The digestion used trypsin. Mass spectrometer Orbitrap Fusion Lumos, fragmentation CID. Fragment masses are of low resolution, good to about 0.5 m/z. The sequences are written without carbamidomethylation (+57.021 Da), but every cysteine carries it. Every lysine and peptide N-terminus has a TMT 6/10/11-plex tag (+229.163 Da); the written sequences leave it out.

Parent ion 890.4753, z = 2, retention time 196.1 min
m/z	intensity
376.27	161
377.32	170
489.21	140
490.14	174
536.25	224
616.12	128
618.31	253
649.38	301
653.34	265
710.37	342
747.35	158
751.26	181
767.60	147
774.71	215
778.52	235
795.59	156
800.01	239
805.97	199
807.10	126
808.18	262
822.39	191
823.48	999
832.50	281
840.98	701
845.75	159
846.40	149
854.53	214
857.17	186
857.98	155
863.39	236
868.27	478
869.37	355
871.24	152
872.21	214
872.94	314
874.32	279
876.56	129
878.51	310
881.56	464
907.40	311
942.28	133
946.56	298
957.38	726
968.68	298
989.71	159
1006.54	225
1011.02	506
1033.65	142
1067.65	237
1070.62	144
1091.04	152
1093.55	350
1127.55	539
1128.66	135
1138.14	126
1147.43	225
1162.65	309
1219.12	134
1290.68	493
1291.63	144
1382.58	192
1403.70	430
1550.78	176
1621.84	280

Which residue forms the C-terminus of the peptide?
R = arginine.

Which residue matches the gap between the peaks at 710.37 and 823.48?
The two peaks differ by 113.11; this matches leucine or isoleucine (L/I), residue mass 113.08.

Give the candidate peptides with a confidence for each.
FLYGLPIEEQEGR
Estimated probability: 0.99
Alternatives: none found

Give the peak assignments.
b5 823.48 | y8 957.38 | y10 1127.55 | y11 1290.68 | p-H2O++ 881.56 | y12 1403.70 | b4 710.37 | b8 1162.65 | b3 653.34 | y5 618.31 | b1 377.32 | y6 747.35 | y9 1070.62 | b7 1033.65 | y4 489.21 | y10 M+1 1128.66

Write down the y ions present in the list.
y4, y5, y6, y8, y9, y10, y11 and y12.